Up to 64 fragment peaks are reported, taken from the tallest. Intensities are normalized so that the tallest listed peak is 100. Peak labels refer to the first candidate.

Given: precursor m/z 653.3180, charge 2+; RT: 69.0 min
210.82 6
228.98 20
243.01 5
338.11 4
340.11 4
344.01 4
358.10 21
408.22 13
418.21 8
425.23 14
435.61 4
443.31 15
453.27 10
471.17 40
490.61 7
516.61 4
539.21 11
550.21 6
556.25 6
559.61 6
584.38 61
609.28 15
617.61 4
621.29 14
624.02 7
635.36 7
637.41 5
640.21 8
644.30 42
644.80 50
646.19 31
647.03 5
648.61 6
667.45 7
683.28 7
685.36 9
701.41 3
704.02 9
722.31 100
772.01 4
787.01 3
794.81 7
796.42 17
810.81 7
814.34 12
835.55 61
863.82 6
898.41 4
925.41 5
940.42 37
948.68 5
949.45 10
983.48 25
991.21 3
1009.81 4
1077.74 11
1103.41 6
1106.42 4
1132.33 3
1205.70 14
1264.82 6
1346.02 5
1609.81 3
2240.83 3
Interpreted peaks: y5 621.29 | y6 722.31 | y7 835.55 | y7²⁺ 418.21 | y8 948.68 | y9 1077.74 | y9²⁺ 539.21 | b2 228.98 | b3 358.10 | b4 471.17 | b5 584.38 | b6 685.36 | b7 814.34 | b3-H2O 340.11 | b4-H2O 453.27 | b6-H2O 667.45 | b7-H2O 796.42 | b8-NH3 898.41 | a4 443.31 | a5 556.25 | precursor-H2O²⁺ 644.30
Call: IDEIITETEDK - 99%
Molecular formula: C55H92N12O24
Calculated monoisotopic mass: 1304.6347 Da
Precursor mass error: -10.2 ppm
Intensity explained: 55%
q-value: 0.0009
Species: Desulfonema magnum
Order not fixed by the main ion series: I1-D2, T8-K11

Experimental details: Sample species: Desulfonema magnum str. Montpellier. Cell pellets lysed in urea/thiourea buffer, reduced, alkylated, in-solution trypsin digest (1 µg); nanoLC trap-column with 25 cm C18 column, 240 min gradient; captive spray ESI, amaZon speed ETD ion trap, positive mode, top-20 MS/MS. Sample conditions: material: cells; medium: 4-hydroxybenzoate; extract: whole-cell lysate, in-solution tryptic digest (shotgun). Proteins were digested with trypsin. The data come from Bruker Daltonics amaZon series. Fragment masses are of low resolution, good to about 0.5 m/z.